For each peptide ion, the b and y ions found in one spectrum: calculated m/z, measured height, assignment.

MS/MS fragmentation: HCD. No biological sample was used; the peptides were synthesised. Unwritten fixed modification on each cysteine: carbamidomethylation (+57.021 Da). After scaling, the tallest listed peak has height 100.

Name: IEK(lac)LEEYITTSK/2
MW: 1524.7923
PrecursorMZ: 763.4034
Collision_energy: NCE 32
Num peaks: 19
147.113 58 y1
234.145 24 y2
243.134 34 b2
335.193 28 y3
421.219 1 y7++
436.240 75 y4
443.250 100 b3
549.324 5 y5
556.334 23 b4
642.340 15 y10++
685.377 7 b5
712.388 24 y6
841.430 28 y7
970.473 62 y8
977.483 15 b7
1083.557 44 y9
1090.567 1 b8
1283.673 28 y10
1412.716 3 y11

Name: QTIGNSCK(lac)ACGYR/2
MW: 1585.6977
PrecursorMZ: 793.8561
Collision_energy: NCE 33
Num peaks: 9
175.119 48 y1
230.114 35 b2
338.182 20 y2
343.198 7 b3
395.204 52 y3
400.219 4 b4
594.250 10 y9++
706.800 4 b12++
1187.493 100 y9

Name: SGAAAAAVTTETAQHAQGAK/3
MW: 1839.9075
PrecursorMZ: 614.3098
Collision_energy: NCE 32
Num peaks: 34
145.061 49 b2
147.113 19 y1
202.119 1 y4++
216.098 100 b3
218.150 3 y2
275.171 17 y3
287.135 37 b4
306.167 2 y6++
358.172 24 b5
403.230 13 y4
429.209 10 b6
456.238 5 y9++
474.267 18 y5
500.246 7 b7
520.760 3 y10++
571.283 18 y11++
611.326 23 y6
621.807 37 y12++
671.341 32 y13++
700.362 1 b9
706.860 27 y14++
739.385 10 y7
742.379 45 y15++
777.897 12 y16++
810.422 13 y8
813.416 9 y17++
848.934 3 y18++
877.445 2 y19++
911.469 31 y9
1040.512 16 y10
1141.560 17 y11
1242.607 24 y12
1341.676 4 y13
1412.713 2 y14

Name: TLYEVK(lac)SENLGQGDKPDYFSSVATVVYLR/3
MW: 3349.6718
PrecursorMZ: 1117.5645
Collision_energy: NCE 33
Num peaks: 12
175.119 97 y1
215.139 100 b2
288.203 35 y2
378.202 44 b3
451.266 42 y3
507.245 29 b4
750.451 30 y6
821.488 34 y7
893.461 18 b7
1094.620 27 y10
1273.132 21 y23++
1616.832 77 y14

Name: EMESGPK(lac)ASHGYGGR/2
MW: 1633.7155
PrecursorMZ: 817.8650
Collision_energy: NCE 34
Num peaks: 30
175.119 20 y1
232.140 6 y2
261.090 31 b2
289.162 29 y3
367.172 1 y7++
390.133 7 b3
402.691 3 y8++
452.225 19 y4
502.749 7 y9++
509.247 69 y5
534.186 3 b5
551.275 67 y10++
579.786 52 y11++
623.302 53 y12++
646.306 48 y6
687.823 20 y13++
702.298 2 b13++
733.338 96 y7
753.344 10 y14++
804.375 100 y8
831.355 3 b7
902.392 2 b8
989.424 1 b9
1004.491 23 y9
1101.544 83 y10
1126.483 2 b10
1158.565 78 y11
1183.505 3 b11
1245.597 67 y12
1374.640 29 y13

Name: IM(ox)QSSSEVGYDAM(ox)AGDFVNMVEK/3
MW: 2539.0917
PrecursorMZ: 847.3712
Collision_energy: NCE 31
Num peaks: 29
147.113 100 y1
261.127 20 b2
276.155 21 y2
360.191 8 y6++
375.224 24 y3
389.185 17 b3
476.217 11 b4
506.264 16 y4
555.268 9 y10++
563.249 7 b5
620.307 19 y5
650.281 3 b6
719.376 10 y6
779.324 21 b7
866.444 20 y7
878.392 20 b8
935.414 10 b9
981.471 10 y8
1038.492 45 y9
1076.464 6 y20++
1098.477 3 b10
1109.530 20 y10
1140.493 2 y21++
1213.504 3 b11
1256.565 10 y11
1284.541 5 b12
1327.602 4 y12
1442.629 10 y13
1662.714 2 y15